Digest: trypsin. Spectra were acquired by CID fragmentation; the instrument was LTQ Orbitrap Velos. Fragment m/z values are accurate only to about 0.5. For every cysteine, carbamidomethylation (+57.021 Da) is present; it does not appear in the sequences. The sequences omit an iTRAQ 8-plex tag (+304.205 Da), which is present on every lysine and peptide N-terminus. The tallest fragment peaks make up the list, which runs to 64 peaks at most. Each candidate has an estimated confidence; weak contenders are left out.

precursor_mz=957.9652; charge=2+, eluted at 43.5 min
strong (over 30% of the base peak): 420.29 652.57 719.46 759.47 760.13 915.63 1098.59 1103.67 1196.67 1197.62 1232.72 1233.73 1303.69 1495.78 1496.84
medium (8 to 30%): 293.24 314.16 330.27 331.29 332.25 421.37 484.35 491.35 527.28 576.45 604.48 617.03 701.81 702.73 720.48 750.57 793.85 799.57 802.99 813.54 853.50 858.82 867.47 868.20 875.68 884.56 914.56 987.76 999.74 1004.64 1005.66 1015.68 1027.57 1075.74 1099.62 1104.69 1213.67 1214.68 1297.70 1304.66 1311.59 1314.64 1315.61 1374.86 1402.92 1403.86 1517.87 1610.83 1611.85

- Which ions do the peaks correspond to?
  y10 1196.67; y11 +D 1311.59; y13 +AI 1495.78; b1 +D 420.29; b2 +A 491.35; b3 +I 604.48; b4 +D 719.46; b5 +R 875.68; b6 +E 1004.64; b7 +V 1103.67; b8 +E 1232.72; b8^2+ 617.03; b9 +A 1303.69; b9^2+ 652.57; b10 +V 1402.92; b11 +D 1517.87; b11^2+ 759.47; b12^2+ +S 802.99; b13^2+ +E 867.47; y2-H2O 293.24; a3 576.45; a10 1374.86; b1 M+1 421.37; b4 M+1 720.48; b6 M+1 1005.66; b7 M+1 1104.69; y10 M+1 1197.62; b8 M+1 1233.73; b9 M+1 1304.66; b10 M+1 1403.86; y13 M+1 1496.84

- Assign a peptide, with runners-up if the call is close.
  DAIDREVEAVDSEY (confident)

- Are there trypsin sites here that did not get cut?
  Missed after R5; count 1.